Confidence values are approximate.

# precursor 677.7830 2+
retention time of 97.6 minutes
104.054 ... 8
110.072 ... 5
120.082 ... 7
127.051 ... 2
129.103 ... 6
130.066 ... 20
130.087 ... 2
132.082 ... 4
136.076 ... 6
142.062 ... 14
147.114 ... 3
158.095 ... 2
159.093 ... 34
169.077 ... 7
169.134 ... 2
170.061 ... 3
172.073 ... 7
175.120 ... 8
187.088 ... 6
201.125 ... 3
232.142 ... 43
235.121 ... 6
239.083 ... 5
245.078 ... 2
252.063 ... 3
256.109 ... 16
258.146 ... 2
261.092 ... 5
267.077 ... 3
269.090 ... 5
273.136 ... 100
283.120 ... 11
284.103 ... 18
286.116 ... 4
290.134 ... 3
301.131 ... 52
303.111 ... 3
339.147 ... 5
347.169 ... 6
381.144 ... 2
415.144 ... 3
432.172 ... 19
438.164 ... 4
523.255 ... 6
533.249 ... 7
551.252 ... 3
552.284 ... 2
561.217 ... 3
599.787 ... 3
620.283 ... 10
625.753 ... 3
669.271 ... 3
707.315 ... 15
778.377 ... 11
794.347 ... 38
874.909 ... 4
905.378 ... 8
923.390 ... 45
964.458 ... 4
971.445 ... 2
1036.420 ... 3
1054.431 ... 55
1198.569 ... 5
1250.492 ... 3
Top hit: NWMESSSWDGR (high, 99%)
Modifications: none; Formula: C57H79N17O20S; Calculated mass: 1353.5408 Da; Mass error: +7.9 ppm; Bonds covered: 9 of 10; Protein match: Hydroxymethylglutaryl-CoA synthase, mitochondrial (HMGCS2, P54868); Protein positions: 178-188; Protein's organism: Homo sapiens; Measured neutral mass: 1353.551 Da; Order not fixed by the main ion series: N1-W2
Peak identities:
Imm-M: 104.054
y1-NH3+: 158.095
Imm-W: 159.093
y1+: 175.120
y2+: 232.142
int. ME: 261.092
a2+: 273.136
b2-H2O+: 283.120
b2-NH3+: 284.103
b2+: 301.131
y3+: 347.169
b3-NH3+: 415.144
b3+: 432.172
y4+: 533.249
b4+: 561.217
y5+: 620.283
prec-NH3++: 669.271
y6+: 707.315
y7+: 794.347
y8-H2O+: 905.378
y8+: 923.390
y9-H2O+: 1036.420
y9+: 1054.431

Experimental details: Sample: Homo sapiens. The sample: method: Q Exactive, LC-MS/MS. Fragmented by HCD.